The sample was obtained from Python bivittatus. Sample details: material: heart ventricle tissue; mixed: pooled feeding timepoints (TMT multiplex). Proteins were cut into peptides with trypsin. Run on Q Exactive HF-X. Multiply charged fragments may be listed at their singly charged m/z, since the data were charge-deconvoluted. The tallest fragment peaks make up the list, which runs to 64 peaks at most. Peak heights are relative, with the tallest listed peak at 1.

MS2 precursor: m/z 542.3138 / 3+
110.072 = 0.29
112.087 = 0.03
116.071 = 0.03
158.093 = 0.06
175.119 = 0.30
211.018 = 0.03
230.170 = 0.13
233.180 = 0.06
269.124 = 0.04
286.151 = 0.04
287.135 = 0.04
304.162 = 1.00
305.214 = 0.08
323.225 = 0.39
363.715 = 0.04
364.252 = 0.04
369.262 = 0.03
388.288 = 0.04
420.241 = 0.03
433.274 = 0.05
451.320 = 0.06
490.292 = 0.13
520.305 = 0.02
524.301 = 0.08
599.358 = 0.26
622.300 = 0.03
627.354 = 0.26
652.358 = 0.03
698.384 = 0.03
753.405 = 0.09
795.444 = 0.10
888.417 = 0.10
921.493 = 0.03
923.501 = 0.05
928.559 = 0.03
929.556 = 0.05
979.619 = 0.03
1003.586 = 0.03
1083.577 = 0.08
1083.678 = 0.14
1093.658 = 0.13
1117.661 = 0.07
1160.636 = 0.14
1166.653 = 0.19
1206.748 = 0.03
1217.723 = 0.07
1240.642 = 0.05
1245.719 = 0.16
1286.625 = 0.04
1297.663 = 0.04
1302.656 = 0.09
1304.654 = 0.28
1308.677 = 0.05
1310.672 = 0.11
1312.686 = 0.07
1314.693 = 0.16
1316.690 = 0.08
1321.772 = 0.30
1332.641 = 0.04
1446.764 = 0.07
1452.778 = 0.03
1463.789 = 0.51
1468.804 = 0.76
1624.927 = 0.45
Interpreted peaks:
175.12 → y1+ +R
304.16 → y2+ +E
888.42 → y8+
369.26 → b1++ +[+304.2071]-K[+304.2071]
979.62 → b4+ +GGQ
1093.66 → b5+ +N
1206.75 → b6+ +I
1321.77 → b7+ +D
158.09 → y1-NH3+
286.15 → y2-H2O+
287.14 → y2-NH3+
1624.93 → p+
112.09 → Imm-R-NH3
305.21 → cleaved tag
Rank 1: [+304.2071]-K[+304.2071]GGQNIDER
Assignment confidence: 0.99
Mods: a TMTpro tag on the N-terminus and a TMTpro tag on K1; Theoretical neutral mass: 1623.9190 Da; Precursor mass error: +0.4 ppm; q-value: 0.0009; Protein: Zinc finger CCCH-type antiviral protein 1-like (LOC103051375, A0A9F5N5D7); Position in protein: 493-501; Species: Python bivittatus; Measured neutral mass: 1623.920 Da; Residues whose order the peaks leave open: G2-Q4